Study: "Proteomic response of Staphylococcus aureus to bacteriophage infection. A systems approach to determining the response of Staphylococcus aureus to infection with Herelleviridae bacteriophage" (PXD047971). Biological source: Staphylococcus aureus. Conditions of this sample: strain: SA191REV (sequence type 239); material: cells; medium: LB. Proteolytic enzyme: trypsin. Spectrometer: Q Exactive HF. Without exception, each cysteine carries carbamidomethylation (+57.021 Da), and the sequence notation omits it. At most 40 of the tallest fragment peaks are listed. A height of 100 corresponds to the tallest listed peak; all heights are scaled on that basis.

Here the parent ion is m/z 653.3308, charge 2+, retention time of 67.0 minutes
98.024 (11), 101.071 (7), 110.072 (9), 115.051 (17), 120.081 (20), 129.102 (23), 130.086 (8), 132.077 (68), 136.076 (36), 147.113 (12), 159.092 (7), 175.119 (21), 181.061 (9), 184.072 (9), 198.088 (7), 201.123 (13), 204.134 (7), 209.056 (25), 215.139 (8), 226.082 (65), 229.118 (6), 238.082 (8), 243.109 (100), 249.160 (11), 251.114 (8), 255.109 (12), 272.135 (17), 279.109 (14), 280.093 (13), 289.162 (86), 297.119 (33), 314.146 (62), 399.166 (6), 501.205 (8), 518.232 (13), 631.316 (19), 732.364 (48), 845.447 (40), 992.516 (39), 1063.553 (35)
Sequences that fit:
1. NQAFLTLNDNR, 99%
Modified residues: none
Elemental formula: C55H88N18O19
Intensity explained: 65%
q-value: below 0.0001
Source protein: HIRAN domain-containing protein (G6Y24_09615, A0A0C6E488)
Species: Staphylococcus aureus
Residues the ladder does not order: N1-Q2, N8-D9
Peak annotations:
imm. Q	101.07
imm. F	120.08
y1	175.12
LT internal	215.14
b2-NH3	226.08
b2	243.11
y2-NH3	272.14
y2	289.16
b3-NH3	297.12
b3	314.15
y4-NH3	501.21
y4	518.23
y5	631.32
y6	732.36
y7	845.45
y8	992.52
y9	1063.55